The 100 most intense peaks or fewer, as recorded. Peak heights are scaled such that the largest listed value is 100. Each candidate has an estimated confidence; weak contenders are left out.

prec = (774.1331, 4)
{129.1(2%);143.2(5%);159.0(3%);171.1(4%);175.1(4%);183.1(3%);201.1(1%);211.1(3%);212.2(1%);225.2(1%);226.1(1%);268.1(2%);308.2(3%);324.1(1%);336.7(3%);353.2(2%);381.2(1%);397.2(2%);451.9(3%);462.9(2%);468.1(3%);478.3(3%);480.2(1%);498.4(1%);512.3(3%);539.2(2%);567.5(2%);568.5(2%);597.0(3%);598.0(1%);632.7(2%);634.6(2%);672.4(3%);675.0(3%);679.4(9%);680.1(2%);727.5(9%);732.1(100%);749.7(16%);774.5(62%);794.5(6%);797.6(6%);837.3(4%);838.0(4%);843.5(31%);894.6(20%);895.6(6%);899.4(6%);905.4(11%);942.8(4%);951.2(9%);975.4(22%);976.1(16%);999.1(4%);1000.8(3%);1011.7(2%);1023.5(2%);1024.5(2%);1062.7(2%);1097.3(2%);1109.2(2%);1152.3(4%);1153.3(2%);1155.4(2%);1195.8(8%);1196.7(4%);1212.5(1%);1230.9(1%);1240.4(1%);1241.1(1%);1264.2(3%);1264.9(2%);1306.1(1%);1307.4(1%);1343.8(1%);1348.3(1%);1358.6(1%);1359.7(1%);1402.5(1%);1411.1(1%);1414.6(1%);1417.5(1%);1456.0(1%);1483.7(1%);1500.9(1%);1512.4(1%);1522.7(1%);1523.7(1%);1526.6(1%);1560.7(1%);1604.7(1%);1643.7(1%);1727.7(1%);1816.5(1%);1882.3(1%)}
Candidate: VAPLWHSSSEVLSLADRTLETEGHGMDR
Estimated confidence: very high
Modified residues: none
Formula: C132H209N39O45S
Bonds covered: 17 of 27
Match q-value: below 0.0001
From protein: Signal-induced proliferation-associated 1-like protein 1 (Sipa1l1, Q8C0T5)
Observed mass: 3092.503 Da
Assignments:
mz,ion
143.2,a2
159.0,imm W
171.1,b2
175.1,y1
211.1,y3(2+)
268.1,b3
308.2,y5(2+)
336.7,y6(2+)
451.9,y8(2+)
478.3,y4
567.5,b5
634.6,y17(3+)
672.4,y6
794.5,y14(2+)
797.6,y22(3+)
838.0,b16-H2O(2+)
843.5,y23(3+)
894.6,y16(2+)
905.4,y24(3+)
951.2,y17(2+)
975.4,b18(2+) or y26(3+)
999.1,y27(3+)
1000.8,y18(2+)
1152.3,y21(2+)
1195.8,y22(2+)
1264.2,y23(2+)

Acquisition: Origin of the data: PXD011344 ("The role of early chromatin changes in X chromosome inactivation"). Sample: Mus musculus. Conditions of this sample: strain: TX1072 female embryonic stem cell line or derived clone; material: embryonic stem cell nuclear extract; extract: anti-FLAG immunoprecipitation, on-bead digest. Proteolysis was carried out with trypsin. Tandem mass spectra were obtained on Orbitrap Fusion by means of HCD fragmentation. MS2 resolution: low (0.5 m/z tolerance).